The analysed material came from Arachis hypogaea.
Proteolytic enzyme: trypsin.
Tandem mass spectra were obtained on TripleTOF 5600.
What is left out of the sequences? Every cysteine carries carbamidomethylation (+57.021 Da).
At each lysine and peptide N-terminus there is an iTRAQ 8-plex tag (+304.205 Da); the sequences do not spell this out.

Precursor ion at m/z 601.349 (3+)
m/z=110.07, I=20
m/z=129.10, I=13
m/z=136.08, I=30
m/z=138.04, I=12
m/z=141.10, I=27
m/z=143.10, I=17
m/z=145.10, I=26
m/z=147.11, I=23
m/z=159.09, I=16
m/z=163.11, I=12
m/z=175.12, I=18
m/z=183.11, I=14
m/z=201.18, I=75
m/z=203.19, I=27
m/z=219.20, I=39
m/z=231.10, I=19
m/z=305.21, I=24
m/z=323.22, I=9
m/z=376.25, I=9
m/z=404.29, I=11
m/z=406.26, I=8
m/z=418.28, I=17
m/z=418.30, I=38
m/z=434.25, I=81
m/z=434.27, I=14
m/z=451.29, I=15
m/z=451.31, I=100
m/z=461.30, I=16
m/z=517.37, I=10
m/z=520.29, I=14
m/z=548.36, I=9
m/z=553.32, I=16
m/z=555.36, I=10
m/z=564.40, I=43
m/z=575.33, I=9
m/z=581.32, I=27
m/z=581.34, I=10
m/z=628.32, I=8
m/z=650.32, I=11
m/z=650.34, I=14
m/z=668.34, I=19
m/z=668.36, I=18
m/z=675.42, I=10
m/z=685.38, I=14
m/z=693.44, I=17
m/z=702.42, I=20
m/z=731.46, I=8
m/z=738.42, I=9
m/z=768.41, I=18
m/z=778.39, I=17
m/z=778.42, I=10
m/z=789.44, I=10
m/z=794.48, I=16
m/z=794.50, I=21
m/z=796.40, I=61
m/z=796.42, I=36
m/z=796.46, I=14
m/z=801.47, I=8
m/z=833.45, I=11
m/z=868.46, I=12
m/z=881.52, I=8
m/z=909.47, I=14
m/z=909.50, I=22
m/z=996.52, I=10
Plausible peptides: {"EFSQLVTEIK": "confident, 99%"}
Mods: only the fixed ones | Formula: C68[13C]14H136N18[15N]2O24 | Monoisotopic mass: 1801.0447 Da | Bonds covered: 9 of 9 | Observed mass: 1801.025 Da | Residues whose order the peaks leave open: none
Explained peaks:
406.26 → a1
434.25 → b1
451.31 → y1
564.40 → y2
581.32 → b2
650.34 → b3-H2O
668.36 → b3
675.42 → y3-H2O
693.44 → y3
778.39 → b4-H2O
794.50 → y4
796.42 → b4
909.50 → b5